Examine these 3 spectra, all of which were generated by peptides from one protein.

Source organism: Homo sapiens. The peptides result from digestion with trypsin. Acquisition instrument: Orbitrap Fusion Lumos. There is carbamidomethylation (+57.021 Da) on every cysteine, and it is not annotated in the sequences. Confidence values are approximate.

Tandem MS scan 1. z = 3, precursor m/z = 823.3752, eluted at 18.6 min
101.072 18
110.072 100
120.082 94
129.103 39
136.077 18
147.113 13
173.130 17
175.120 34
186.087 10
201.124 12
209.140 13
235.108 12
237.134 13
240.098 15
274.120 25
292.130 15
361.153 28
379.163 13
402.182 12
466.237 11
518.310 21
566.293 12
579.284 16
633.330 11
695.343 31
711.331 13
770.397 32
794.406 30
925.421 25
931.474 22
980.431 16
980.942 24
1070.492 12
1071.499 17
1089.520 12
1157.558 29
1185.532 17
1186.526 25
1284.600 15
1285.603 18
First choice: GSFSIQYTYHVDANDHDQSRK
Probability: 0.99
Lower-ranked matches: none found
Identified fragments: 101.072 [imm(Q)] | 110.072 [imm(H)] | 120.082 [imm(F)] | 129.103 [y1-H2O] | 136.077 [imm(Y)] | 147.113 [y1] | 173.130 [internal-SI-CO] | 186.087 [internal-AN] | 201.124 [internal-SI] | 209.140 [internal-HV-CO] | 235.108 [internal-SF] | 237.134 [internal-HV] | 274.120 [b3-H2O] | 292.130 [b3] | 361.153 [b4-H2O] | 379.163 [b4] | 518.310 [y4] | 633.330 [y5] | 711.331 [y12^2] | 770.397 [y6] | 980.431 [y16-NH3^2] | 1070.492 [y9] | 1185.532 [y10] | 1284.600 [y11] | 1285.603 [y11 13C]

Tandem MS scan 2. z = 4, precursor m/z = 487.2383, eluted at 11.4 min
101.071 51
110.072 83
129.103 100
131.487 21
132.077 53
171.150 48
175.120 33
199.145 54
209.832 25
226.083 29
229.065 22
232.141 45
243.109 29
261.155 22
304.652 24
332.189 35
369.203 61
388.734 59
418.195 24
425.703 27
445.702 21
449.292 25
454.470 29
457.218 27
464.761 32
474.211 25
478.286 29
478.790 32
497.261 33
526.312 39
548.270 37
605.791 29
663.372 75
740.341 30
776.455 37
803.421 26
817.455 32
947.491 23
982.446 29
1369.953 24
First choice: NQHQTKNLNQDQQHGR
Probability: 0.99
Lower-ranked matches: none found
Identified fragments: 101.071 [imm(Q)] | 110.072 [imm(H)] | 175.120 [y1] | 226.083 [b2-NH3] | 232.141 [y2] | 243.109 [b2] | 304.652 [y5-NH3^2] | 369.203 [y3] | 425.703 [y7-H2O^2] | 497.261 [y4] | 548.270 [y9^2] | 740.341 [y6] | 982.446 [y8]

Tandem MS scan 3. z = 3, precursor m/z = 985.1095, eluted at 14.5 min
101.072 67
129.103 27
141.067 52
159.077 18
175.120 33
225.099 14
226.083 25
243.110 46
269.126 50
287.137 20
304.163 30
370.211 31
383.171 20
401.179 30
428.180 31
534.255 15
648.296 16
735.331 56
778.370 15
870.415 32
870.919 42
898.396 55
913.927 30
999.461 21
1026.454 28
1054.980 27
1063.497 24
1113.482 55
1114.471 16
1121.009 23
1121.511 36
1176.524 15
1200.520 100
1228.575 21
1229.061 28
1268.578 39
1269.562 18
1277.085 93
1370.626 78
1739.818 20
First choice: GTQNPSQDQGNSPSGKGISSQYSNTEER
Probability: 0.99
Lower-ranked matches: none found
Identified fragments: 101.072 [imm(Q)] | 141.067 [b2-H2O] | 159.077 [b2] | 175.120 [y1] | 243.110 [internal-QN] | 269.126 [b3-H2O] | 287.137 [b3] | 304.163 [y2] | 370.211 [internal-PSGK] | 383.171 [b4-H2O] | 401.179 [b4] | 428.180 [internal-PSQD] | 534.255 [y4] | 648.296 [y5] | 735.331 [y6] | 778.370 [y14^2] | 870.415 [y16^2] | 870.919 [y16^2 13C] | 898.396 [y7] | 913.927 [y17^2] | 999.461 [y19^2] | 1026.454 [y8] | 1054.980 [y20-NH3^2] | 1063.497 [y20^2] | 1113.482 [y9] | 1121.009 [y21^2] | 1121.511 [y21^2 13C] | 1176.524 [y22-NH3^2] | 1200.520 [y10] | 1268.578 [y24-NH3^2] | 1277.085 [y24^2] | 1370.626 [y12] | 1739.818 [y16]

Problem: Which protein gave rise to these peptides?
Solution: Semenogelin-1 (SEMG1, P04279).

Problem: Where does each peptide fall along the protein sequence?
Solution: GSFSIQYTYHVDANDHDQSRK (61-81), GTQNPSQDQGNSPSGKGISSQYSNTEER (138-165), NQHQTKNLNQDQQHGR (266-281).

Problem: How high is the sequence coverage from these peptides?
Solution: The covered part amounts to 65 of 462 residues (14%).